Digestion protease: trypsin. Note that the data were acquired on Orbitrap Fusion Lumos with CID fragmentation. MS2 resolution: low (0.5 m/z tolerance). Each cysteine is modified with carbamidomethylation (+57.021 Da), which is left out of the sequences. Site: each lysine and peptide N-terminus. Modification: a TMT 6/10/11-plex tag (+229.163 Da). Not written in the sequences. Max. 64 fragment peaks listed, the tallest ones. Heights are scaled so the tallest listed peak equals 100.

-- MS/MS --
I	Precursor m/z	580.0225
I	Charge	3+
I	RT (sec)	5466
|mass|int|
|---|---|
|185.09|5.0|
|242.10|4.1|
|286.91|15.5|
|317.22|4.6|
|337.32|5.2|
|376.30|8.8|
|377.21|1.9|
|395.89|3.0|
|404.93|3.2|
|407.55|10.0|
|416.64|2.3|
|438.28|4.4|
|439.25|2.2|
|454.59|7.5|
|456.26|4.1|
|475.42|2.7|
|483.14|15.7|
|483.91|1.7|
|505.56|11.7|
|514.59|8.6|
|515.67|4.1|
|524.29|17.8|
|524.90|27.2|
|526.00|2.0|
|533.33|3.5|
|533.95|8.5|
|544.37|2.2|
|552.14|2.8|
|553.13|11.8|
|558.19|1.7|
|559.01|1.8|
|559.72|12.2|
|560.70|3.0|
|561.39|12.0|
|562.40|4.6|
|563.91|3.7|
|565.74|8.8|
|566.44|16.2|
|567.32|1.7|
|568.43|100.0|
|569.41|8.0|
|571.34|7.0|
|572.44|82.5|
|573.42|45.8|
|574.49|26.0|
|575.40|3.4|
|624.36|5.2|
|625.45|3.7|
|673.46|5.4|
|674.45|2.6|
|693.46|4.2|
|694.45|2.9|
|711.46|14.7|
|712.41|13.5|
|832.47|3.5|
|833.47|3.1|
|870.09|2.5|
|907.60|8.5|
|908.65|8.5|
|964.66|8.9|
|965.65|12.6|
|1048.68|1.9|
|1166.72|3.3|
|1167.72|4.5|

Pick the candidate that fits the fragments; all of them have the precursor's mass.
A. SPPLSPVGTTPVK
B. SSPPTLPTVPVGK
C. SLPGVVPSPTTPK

Which one? A, SPPLSPVGTTPVK.

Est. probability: 99%
Fragment annotation: 572.44: y3, 524.29: b9-H2O^2, 483.14: b8^2, 286.91: y3^2, 711.46: b5 or y12^2, 505.56: y8-H2O^2, 964.66: b8, 376.30: y1, 514.59: y8^2, 907.60: b7, 673.46: y4, 337.32: y4^2, 624.36: b4, 317.22: b1, 693.46: b5-H2O, 533.33: b9^2, 1166.72: b10, 404.93: b6^2, 395.89: b6-H2O^2, 475.42: y2, 674.45: y4+i, 377.21: y1+i